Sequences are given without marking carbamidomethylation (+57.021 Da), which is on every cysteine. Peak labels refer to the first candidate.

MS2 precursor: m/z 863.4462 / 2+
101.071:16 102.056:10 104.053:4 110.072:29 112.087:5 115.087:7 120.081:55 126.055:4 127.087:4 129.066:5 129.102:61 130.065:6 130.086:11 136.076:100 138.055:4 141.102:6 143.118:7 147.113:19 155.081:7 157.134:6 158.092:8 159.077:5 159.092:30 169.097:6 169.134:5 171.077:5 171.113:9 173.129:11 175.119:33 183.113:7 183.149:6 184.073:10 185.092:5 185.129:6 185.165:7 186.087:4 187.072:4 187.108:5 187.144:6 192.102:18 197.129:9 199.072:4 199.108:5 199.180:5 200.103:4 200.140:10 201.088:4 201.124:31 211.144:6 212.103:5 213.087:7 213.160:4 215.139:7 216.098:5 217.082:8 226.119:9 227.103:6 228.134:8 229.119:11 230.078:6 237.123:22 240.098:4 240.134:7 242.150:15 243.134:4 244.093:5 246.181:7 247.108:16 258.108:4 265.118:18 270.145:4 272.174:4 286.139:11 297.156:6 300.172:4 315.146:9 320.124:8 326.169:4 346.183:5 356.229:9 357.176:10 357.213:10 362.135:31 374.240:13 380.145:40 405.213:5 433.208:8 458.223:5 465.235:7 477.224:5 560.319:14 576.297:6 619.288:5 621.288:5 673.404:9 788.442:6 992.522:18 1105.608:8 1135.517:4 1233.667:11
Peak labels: Q immonium 101.071 | F immonium 120.081 | GA internal 129.066 | y1-H2O 129.102 | y1-NH3 130.086 | Y immonium 136.076 | IG-CO internal 143.118 | y1 147.113 | AI-CO internal 157.134 | W immonium 159.092 | IG internal 171.113 | AI internal 185.129 | TD-H2O internal 199.072 | QV-CO internal 200.140 | DI-CO internal 201.124 | TD internal 217.082 | QV internal 228.134 | DI internal 229.119 | a2 237.123 | IGA internal 242.150 | y2 246.181 | b2-H2O 247.108 | b2 265.118 | LW-CO internal 272.174 | DIG internal 286.139 | LW internal 300.172 | WQ internal 315.146 | GFD internal 320.124 | y3-H2O 356.229 | DIGA internal 357.176 | y3-NH3 357.213 | b3-H2O 362.135 | y3 374.240 | b3 380.145 | IGFD internal 433.208 | y4 560.319 | b6 621.288 | y5 673.404 | y8 992.522 | y9 1105.608 | y11 1233.667
Proposed peptides:
  YTDIGAIGFDLWQVK, 0.99
Mass error: +0.3 ppm | Intensity explained: 64% | Observed mass: 1724.878 Da | Stretches of unproven order: Y1-T2, G5-A6, G8-D10

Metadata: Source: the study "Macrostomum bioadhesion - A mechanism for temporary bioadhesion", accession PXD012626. The biological source of the sample is Macrostomum lignano. Footprint, tail tissue or PNA pull-down proteins reduced (DTT), alkylated (iodoacetamide), digested with trypsin, chymotrypsin, V8, LysC or LysN, ZipTip C18 cleanup; nano-HPLC C18 column coupled to Q Exactive. The sample: strain: DV1. Digestion protease: trypsin. Instrument = Q Exactive; fragmentation = HCD.